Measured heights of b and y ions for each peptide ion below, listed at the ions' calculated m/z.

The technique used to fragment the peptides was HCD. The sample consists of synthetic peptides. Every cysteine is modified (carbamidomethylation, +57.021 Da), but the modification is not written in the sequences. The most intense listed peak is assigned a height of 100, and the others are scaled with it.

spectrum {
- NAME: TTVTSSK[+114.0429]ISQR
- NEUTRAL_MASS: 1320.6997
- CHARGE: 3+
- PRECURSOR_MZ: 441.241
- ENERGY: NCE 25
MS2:
203.103, 47 b2; 302.171, 4 b3; 303.178, 11 y2; 373.219, 11 y5(2+); 390.210, 100 y3
403.219, 12 b4; 410.214, 3 b7(2+); 416.735, 18 y6(2+); 460.251, 28 y7(2+); 503.294, 87 y4
510.775, 77 y8(2+); 560.309, 74 y9(2+); 610.833, 19 y10(2+); 745.432, 10 y5; 832.464, 17 y6
919.496, 34 y7; 1020.543, 13 y8
}

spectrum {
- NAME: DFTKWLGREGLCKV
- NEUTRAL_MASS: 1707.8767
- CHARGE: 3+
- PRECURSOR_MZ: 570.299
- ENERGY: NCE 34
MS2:
118.086, 47 y1; 246.181, 47 y2; 263.103, 88 b2; 364.150, 28 b3; 406.212, 12 y3
459.745, 22 y8(2+); 492.245, 6 b4; 502.769, 9 b8(2+); 516.287, 34 y9(2+); 567.291, 6 b9(2+)
576.317, 3 y5; 595.801, 16 b10(2+); 609.327, 100 y10(2+); 652.343, 22 b11(2+); 673.374, 47 y11(2+)
678.325, 16 b5; 723.898, 59 y12(2+); 732.359, 19 b12(2+); 791.409, 6 b6; 796.406, 16 b13(2+)
918.483, 16 y8; 1031.567, 12 y9; 1217.646, 9 y10
}

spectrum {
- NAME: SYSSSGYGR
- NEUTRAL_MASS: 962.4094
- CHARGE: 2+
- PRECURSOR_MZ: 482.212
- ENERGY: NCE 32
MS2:
175.119, 9 y1; 232.140, 5 y2; 251.103, 9 b2; 338.135, 3 b3; 395.204, 4 y3
425.167, 1 b4; 452.225, 20 y4; 539.257, 51 y5; 626.289, 100 y6; 713.321, 15 y7
876.385, 4 y8
}

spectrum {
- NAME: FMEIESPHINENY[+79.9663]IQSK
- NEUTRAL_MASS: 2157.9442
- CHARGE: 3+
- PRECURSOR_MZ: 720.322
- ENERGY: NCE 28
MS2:
147.113, 12 y1; 234.145, 19 y2; 279.116, 52 b2; 362.203, 11 y3; 408.159, 38 b3
663.298, 25 y10(2+); 711.824, 98 y11(2+); 755.340, 30 y12(2+); 819.862, 21 y13(2+); 876.404, 80 y14(2+)
940.925, 100 y15(2+); 1006.445, 34 y16(2+); 1075.446, 29 y8; 1188.530, 9 y9
}

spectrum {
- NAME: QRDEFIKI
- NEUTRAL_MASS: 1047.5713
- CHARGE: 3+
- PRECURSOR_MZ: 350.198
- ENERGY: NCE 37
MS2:
132.102, 2 y1; 260.197, 8 y2; 285.167, 9 b2; 400.194, 24 b3; 529.237, 100 b4
676.305, 41 b5; 789.389, 4 b6
}